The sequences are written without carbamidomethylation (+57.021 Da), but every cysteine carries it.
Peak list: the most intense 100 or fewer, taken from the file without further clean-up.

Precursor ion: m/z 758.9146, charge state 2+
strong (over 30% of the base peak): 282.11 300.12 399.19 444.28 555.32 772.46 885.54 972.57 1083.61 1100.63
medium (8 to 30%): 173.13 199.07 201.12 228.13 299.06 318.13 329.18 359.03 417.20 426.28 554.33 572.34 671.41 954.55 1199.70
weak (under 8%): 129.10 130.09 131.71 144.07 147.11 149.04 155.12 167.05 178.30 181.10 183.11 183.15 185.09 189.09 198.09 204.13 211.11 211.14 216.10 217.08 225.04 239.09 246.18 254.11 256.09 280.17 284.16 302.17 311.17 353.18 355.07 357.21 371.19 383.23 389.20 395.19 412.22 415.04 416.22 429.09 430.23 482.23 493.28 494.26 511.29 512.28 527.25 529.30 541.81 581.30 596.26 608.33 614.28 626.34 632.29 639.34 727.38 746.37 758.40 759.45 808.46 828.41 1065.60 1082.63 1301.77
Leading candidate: DTTVQSLTVQPTVK (0.99)
Error: +0.1 ppm | Explained intensity: 78% | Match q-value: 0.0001 | Order taken from the database: D1-T2, P11-T12
Fragment matches:
444.28	y4
300.12	b3-18
972.57	y9
1100.63	y10
772.46	y7
399.19	b4-18
1083.61	y10-17
885.54	y8
555.32	y5-17
671.41	y6
318.13	b3
572.34	y5
554.33	y5-18
173.13	internal TV-28
199.07	b2-18
1199.70	y11
426.28	y4-18
228.13	internal VQ
329.18	internal TVQ
201.12	internal TV
417.20	b4
217.08	b2
1082.63	y10-18
541.81	y10-18^2
246.18	y2
147.11	y1
311.17	internal TVQ-18
389.20	a4
284.16	internal TTV-18
216.10	internal QS
189.09	a2
198.09	internal QS-18
614.28	b6-18
416.22	internal TVQS
129.10	y1-18
430.23	internal TTVQ
632.29	b6
302.17	internal TTV
183.11	internal TV-18
527.25	b5-18
828.41	b8-18
130.09	y1-17

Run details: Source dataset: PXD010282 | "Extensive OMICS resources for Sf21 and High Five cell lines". The study covers Spodoptera frugiperda and Trichoplusia ni. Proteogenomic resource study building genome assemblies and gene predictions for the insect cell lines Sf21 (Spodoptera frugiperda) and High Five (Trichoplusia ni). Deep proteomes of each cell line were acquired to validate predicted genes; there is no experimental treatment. Sample details: strain: High Five; material: cells; extract: tryptic peptides, high pH reversed-phase prefractionated; method: MaxQuant Andromeda peak list, HCD FTMS. Proteolysis: trypsin. The software merged each recognised isotope cluster into one peak at charge 1.